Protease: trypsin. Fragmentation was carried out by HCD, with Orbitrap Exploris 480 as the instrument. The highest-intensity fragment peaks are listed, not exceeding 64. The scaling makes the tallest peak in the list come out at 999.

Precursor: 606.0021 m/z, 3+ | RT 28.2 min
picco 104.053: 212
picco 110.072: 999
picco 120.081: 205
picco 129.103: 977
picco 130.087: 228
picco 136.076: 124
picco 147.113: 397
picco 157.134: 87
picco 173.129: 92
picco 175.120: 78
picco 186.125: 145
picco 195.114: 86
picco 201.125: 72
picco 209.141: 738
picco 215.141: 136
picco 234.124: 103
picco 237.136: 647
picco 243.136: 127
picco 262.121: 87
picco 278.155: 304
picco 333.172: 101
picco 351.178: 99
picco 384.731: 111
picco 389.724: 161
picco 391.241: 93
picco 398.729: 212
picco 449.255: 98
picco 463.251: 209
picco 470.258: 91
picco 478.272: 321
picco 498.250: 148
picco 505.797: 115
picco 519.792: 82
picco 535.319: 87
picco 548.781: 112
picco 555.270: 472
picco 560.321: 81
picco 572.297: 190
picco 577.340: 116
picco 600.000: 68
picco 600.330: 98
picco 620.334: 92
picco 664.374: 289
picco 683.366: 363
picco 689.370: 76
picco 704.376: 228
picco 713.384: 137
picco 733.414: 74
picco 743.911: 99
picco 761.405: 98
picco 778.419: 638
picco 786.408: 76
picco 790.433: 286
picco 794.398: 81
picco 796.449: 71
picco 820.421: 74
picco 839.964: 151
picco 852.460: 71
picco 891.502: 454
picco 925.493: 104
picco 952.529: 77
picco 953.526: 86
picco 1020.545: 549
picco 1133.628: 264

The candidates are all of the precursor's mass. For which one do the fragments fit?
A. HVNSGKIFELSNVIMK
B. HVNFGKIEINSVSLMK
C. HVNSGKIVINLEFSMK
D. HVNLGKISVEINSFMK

The answer is B, HVNFGKIEINSVSLMK.

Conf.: 99%
Peak assignments: 104.053 -> imm M, 110.072 -> imm H, 120.081 -> imm F, 129.103 -> y1-H2O, 130.087 -> y1-NH3, 147.113 -> y1, 173.129 -> int. SL-CO, 186.125 -> int. GK, 201.125 -> int. SL, 209.141 -> a2, 215.141 -> int. IE-CO, 234.124 -> int. NF-CO, 237.136 -> b2, 243.136 -> int. IE, 262.121 -> int. NF, 278.155 -> y2, 333.172 -> b3-H2O, 351.178 -> b3, 389.724 -> b7-H2O^2, 391.241 -> y3, 398.729 -> b7^2, 463.251 -> b8^2, 478.272 -> y4, 498.250 -> b4, 519.792 -> b9^2, 555.270 -> b5, 577.340 -> y5, 600.000 -> precursor-H2O^3, 600.330 -> precursor-NH3^3, 620.334 -> b11^2, 664.374 -> y6, 683.366 -> b6, 704.376 -> b13-H2O^2, 713.384 -> b13^2, 733.414 -> y13^2, 761.405 -> b14-NH3^2, 778.419 -> y7, 790.433 -> y14^2, 796.449 -> b7, 839.964 -> y15^2, 891.502 -> y8, 925.493 -> b8, 1020.545 -> y9, 1133.628 -> y10